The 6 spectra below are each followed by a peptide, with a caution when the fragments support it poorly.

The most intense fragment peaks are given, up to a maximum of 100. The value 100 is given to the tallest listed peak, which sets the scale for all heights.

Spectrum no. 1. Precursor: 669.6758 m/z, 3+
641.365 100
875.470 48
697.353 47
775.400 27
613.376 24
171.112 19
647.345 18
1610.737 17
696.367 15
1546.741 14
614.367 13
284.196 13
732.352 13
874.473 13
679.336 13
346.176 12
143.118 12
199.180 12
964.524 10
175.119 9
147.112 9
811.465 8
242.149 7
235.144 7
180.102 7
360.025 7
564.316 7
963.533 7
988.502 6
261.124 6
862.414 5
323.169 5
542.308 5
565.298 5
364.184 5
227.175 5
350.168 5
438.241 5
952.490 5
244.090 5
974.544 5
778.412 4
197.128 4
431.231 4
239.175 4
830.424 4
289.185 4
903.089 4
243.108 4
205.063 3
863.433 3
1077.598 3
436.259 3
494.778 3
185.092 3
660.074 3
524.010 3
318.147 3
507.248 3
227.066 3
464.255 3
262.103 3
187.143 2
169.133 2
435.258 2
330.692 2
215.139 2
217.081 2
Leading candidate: VAIIM(+15.99)GSDTDLPVM(+15.99)KDAAK
ID confidence: almost certain, 99%
Intensity explained: 30%; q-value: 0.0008
Annotated peaks:
143.118 a2
147.112 y1
171.112 b2
284.196 b3
289.185 y3
318.147 internal-IM(+15.99)G
431.231 internal-IIM(+15.99)G
438.241 y8(2+)
494.778 y9(2+)
679.336 y6
732.352 y14(2+)
778.412 y7
811.465 y8-CH4SO
862.414 y16(2+)
875.470 y8
1546.741 y15-CH4SO
1610.737 y15

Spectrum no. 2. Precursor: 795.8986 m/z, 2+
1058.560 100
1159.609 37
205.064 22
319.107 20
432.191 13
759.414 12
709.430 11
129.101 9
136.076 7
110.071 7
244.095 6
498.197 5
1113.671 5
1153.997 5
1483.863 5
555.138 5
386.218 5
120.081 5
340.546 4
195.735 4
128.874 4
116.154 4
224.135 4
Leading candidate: M(+15.99)GNITPTTGTQGQIR
ID confidence: highly likely, 90%
Intensity explained: 68%; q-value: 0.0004
Annotated peaks:
205.064 b2
319.107 b3
432.191 b4
759.414 y7
1058.560 y10
1159.609 y11

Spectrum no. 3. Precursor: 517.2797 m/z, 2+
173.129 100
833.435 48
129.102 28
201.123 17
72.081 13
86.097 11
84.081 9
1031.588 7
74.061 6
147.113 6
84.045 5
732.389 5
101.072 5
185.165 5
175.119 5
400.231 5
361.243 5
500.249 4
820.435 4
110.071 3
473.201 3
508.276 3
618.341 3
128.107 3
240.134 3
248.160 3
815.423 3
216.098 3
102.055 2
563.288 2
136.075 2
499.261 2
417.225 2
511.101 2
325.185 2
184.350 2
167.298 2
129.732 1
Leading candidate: TVTNEQLTK
ID confidence: almost certain, 99%
Intensity explained: 84%; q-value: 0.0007
Annotated peaks:
72.081 V immonium
74.061 a1
84.045 E-H2O immonium
84.081 K-NH3 immonium
86.097 L/I immonium
101.072 Q immonium
102.055 E immonium
129.102 y1-H2O
147.113 y1
173.129 a2
201.123 b2
216.098 internal-TN
248.160 y2
361.243 y3
417.225 y7(2+)
473.201 internal-TNEQ
508.276 precursor-H2O(2+)
618.341 y5
732.389 y6
815.423 y7-H2O
833.435 y7

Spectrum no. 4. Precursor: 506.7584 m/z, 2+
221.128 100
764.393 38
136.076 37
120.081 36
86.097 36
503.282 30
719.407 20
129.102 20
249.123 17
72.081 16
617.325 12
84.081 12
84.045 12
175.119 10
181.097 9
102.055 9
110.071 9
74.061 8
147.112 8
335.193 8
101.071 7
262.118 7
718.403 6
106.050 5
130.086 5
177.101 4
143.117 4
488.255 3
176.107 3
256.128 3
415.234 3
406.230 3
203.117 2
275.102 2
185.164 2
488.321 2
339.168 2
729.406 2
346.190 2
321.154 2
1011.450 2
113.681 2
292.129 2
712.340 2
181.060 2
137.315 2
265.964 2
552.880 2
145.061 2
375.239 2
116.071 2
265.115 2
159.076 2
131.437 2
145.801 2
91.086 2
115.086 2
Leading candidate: TFFNPASTK
ID confidence: almost certain, 99%
Intensity explained: 56%; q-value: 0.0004
Annotated peaks:
74.061 a1
84.081 K-NH3 immonium
120.081 F immonium
129.102 y1-H2O
130.086 y1-NH3
147.112 y1
159.076 internal-AS
221.128 a2
249.123 b2
256.128 internal-PAS
262.118 internal-FN
335.193 y3
406.230 y4
503.282 y5
617.325 y6
764.393 y7

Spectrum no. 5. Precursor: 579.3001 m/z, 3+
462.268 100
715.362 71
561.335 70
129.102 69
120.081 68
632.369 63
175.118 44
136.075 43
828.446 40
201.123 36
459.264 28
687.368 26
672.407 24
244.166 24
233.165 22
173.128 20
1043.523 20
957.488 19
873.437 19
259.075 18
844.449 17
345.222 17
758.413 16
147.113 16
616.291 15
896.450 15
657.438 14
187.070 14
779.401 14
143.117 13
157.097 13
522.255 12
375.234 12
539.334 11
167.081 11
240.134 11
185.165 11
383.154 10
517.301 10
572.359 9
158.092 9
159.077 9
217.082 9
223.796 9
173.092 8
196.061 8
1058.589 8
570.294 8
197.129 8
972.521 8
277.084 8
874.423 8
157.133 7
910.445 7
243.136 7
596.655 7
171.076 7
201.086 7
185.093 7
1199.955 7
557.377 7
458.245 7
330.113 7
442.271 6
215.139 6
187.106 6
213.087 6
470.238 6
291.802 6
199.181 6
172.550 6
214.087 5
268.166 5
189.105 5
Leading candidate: KTQEEVIEM(+15.99)AVSSIR
ID confidence: almost certain, 99%
Intensity explained: 38%; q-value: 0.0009
Annotated peaks:
158.092 y1-NH3
175.118 y1
375.234 y3
462.268 y4
470.238 b8-H2O(2+)
561.335 y5
616.291 b5
632.369 y6
687.368 a6
715.362 b6
779.401 y7
828.446 b7
844.449 y8-CH4SO
957.488 b8

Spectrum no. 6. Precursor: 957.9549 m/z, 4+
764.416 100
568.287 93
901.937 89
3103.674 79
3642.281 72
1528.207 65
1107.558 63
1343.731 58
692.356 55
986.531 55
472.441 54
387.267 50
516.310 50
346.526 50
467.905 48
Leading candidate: EPVIEPVVEDVEDSTDSSVGEEEEEDDLIKEIVR
ID confidence: about even, 60%
Annotated peaks:
387.267 y3
516.310 y4
568.287 b5
764.416 b7
901.937 y15(2+)
1107.558 b10

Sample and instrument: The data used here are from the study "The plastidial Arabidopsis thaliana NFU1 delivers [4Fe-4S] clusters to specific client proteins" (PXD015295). The sample originates from Arabidopsis thaliana. The study examines which chloroplast iron-sulfur proteins receive [4Fe-4S] clusters from the Arabidopsis transfer protein NFU1. The protease here was trypsin. Spectra were acquired on Q Exactive. Note that fragments of known charge are reported as if singly charged.